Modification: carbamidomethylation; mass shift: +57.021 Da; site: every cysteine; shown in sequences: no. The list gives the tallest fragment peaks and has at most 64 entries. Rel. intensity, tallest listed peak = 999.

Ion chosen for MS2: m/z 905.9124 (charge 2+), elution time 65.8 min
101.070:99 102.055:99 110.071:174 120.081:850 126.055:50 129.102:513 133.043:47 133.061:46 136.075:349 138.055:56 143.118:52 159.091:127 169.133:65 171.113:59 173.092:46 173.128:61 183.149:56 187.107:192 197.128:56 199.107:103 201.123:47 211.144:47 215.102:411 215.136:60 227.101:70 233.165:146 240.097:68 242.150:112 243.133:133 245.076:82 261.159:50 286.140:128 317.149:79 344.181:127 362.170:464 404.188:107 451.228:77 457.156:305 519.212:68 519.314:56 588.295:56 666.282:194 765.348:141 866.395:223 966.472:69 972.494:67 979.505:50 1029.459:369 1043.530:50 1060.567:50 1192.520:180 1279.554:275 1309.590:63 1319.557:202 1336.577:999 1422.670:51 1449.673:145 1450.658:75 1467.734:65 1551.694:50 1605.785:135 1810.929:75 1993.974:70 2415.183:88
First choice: DVFIGSYYTVFDRDN, 0.90
PTMs: none
Calculated mass: 1809.8210 Da
Backbone bonds with an ion: 12 of 14
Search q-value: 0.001
Protein match: Cathepsin D (Ctsd, P18242)
Position in protein: 385-399
Organism: Mus musculus
Peak identities:
  1336.577 y11
  120.081 immonium F
  362.170 b3
  215.102 b2
  1029.459 y8
  136.075 immonium Y
  1279.554 y10
  866.395 y7
  1319.557 y11-17
  666.282 y5
  187.107 a2
  1192.520 y9
  233.165 int FI-28
  1449.673 y12
  765.348 y6
  404.188 y3
  519.212 y4
  173.128 int TV-28
  171.113 int IG
  143.118 int IG-28
  261.159 int FI
  201.123 int TV
  133.061 y1

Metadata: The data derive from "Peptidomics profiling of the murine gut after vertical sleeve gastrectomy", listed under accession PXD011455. Taxonomy: Mus musculus. Recorded for this sample: extract: 80% acetonitrile supernatant, HLB solid phase extraction, reduced and alkylated peptides. Which protease was used? None; the peptides were measured undigested. Acquisition was done on Q Exactive.